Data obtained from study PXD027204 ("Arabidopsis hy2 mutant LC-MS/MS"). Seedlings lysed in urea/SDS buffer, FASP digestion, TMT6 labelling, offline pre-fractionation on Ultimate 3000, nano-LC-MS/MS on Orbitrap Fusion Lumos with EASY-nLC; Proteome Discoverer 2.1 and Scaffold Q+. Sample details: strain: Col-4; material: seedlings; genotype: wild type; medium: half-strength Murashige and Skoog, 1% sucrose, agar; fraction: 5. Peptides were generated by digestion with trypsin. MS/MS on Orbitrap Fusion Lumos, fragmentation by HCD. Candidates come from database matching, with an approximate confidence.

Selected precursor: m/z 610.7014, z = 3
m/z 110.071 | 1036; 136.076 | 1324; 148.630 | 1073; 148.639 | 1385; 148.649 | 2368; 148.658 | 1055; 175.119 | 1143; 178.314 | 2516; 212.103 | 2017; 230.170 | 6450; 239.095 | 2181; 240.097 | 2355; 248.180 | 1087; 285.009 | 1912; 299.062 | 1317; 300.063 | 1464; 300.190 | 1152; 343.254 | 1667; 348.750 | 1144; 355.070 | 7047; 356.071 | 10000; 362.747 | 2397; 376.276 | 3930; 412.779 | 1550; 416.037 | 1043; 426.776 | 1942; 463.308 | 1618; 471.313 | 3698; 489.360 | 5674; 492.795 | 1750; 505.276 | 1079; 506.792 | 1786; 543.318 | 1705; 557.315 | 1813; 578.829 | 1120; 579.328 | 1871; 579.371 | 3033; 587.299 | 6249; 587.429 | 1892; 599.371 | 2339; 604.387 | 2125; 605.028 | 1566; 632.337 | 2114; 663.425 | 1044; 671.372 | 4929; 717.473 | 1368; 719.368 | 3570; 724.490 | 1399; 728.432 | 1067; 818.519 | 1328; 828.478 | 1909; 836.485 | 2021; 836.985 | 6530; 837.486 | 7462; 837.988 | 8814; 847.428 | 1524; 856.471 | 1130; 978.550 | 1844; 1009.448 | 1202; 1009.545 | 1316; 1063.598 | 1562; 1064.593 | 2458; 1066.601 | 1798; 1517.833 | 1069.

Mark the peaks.
y1 (376.276) | y2 (489.360) | y3 (604.387) | y4 (717.473) | y5 (818.519) | y6 (978.550) | b1 (587.429) | b2 (724.490) | b2^2 (362.747) | b3^2 (426.776) | b4^2 (506.792) | b5^2 (557.315) | b7^2 (671.372) | precursor-NH3^3 (605.028) | immonium H (110.071) | tag ion (230.170)

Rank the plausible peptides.
[+229.1629]-K[+229.1629]HQC[+57.0215]TIDLK[+229.1629]
Confidence in the match: very strong
Probable co-eluting peptide: [+229.1629]-LQQQEQQSGASELR (3+), giving y1 (175.119) | b2 (471.313) | b3 (599.371) | y6 (632.337) | y7 (719.368) | y8 (847.428) | b5 (856.471)